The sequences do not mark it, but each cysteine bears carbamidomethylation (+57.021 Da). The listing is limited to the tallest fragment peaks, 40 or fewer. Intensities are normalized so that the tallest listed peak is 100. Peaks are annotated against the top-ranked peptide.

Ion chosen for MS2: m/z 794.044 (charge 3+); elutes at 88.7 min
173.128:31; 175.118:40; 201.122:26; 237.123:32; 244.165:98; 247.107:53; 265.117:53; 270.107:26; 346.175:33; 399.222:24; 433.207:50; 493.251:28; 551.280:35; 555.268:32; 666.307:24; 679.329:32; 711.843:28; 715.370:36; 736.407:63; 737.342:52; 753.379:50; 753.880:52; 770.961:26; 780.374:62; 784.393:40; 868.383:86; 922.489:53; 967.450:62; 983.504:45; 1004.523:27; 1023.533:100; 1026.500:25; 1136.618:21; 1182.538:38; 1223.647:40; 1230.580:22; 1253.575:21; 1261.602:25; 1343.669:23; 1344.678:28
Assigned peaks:
551.280,y4
666.307,y5
737.342,y6
868.383,y7
967.450,y8
1182.538,y10
1253.575,y11
784.393,b6
1026.500,b8
555.268,b9-H2O²⁺
Peptide candidates:
1. QRLEQENQTASQVMADFQEK (90%)
PTMs: none
Share of listed intensity explained: 25%
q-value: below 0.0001
From protein: RAD50 double strand break repair protein (RAD50, A0A671V2P3)
Observed mass: 2379.110 Da
Residues the ladder does not order: Q1-E6, N7-Q8, S11-Q12, F17-K20

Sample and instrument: Species sampled: Sparus aurata. Enzymatic digestion was performed using trypsin. Acquired on Q Exactive.